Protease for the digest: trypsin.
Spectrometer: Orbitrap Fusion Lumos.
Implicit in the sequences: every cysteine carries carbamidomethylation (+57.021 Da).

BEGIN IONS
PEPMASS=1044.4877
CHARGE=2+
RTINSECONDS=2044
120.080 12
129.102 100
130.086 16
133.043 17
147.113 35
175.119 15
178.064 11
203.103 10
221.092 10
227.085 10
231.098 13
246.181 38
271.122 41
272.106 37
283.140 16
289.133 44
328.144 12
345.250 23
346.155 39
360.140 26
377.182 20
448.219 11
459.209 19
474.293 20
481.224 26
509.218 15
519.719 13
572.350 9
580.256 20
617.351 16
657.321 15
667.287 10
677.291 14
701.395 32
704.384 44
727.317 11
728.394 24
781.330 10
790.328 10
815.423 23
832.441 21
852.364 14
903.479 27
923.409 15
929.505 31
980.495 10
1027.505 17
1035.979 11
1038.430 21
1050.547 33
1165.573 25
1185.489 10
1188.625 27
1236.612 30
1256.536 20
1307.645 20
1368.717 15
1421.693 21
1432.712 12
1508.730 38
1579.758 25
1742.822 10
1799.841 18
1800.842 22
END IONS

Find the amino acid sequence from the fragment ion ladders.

Charge 2+ and m/z 1044.4877 put the neutral mass of the precursor at 2086.961 Da.

y-ion ladder, read starting at the C-terminus, from H2O plus a proton (19.018):
y1 147.113: +128.095 = K
y2 246.181: +99.068 = V
y3 345.250: +99.069 = V
y4 474.293: +129.043 = E
y5 617.351: +143.058 = E(+14.02)
y6 704.384: +87.033 = S
y7 832.441: +128.057 = Q
y8 903.479: +71.038 = A
y9 1050.547: +147.068 = F
y10 1165.573: +115.026 = D
y11 1236.612: +71.039 = A
y12 1307.645: +71.033 = A
y13 1421.693: +114.048 = N
y14 1508.730: +87.037 = S
y15 1579.758: +71.028 = A
y16 1742.822: +163.064 = Y
y17 1799.841: +57.019 = G
Step from the last y ion to MH+: 288.13 = maybe C(+57.02) + K; order not shown

b ladder (N-terminus first), start = proton (1.007):
b2 289.133: +288.126 = maybe C(+57.02) + K; order not shown
b3 346.155: +57.022 = G
b4 509.218: +163.063 = Y
b5 580.256: +71.038 = A
b6 667.287: +87.031 = S
b7 781.330: +114.043 = N
b8 852.364: +71.034 = A
b9 923.409: +71.045 = A
b10 1038.430: +115.021 = D
b11 1185.489: +147.059 = F
b12 1256.536: +71.047 = A

Sequence with mass gaps: <288.126>GYASNAADFAQSE[Methyl]EVVK.

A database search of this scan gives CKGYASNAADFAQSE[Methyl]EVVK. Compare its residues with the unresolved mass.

288.126 = C[Carbamidomethyl]K (calculated 288.126)
Peptide mass: 2086.963 Da (calculated).

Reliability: 85%
Assigned peaks: 147.113 (y1 +K), 246.181 (y2 +V), 345.250 (y3 +V), 474.293 (y4 +E), 617.351 (y5 +E[Methyl]), 704.384 (y6 +S), 832.441 (y7 +Q), 903.479 (y8 +A), 1050.547 (y9 +F), 1165.573 (y10 +D), 1236.612 (y11 +A), 1307.645 (y12 +A), 1421.693 (y13 +N), 1508.730 (y14 +S), 1579.758 (y15 +A), 1742.822 (y16 +Y), 1799.841 (y17 +G), 289.133 (b2 +CK), 346.155 (b3 +G), 509.218 (b4 +Y), 580.256 (b5 +A), 667.287 (b6 +S), 781.330 (b7 +N), 852.364 (b8 +A), 923.409 (b9 +A), 1038.430 (b10 +D), 519.719 (b10^2+), 1185.489 (b11 +F), 1256.536 (b12 +A), 129.102 (y1-H2O), 130.086 (y1-NH3), 271.122 (b2-H2O), 272.106 (b2-NH3), 328.144 (b3-H2O), 727.317 (b14-H2O^2+), 133.043 (a1), 481.224 (a4), 1035.979 (parent-NH3^2+), 203.103 (int. SE[Methyl]-CO), 221.092 (int. GY), 231.098 (int. SE[Methyl]), 360.140 (int. SE[Methyl]E), 459.209 (int. SE[Methyl]EV), 120.080 (imm(F)), 1800.842 (y17 13C)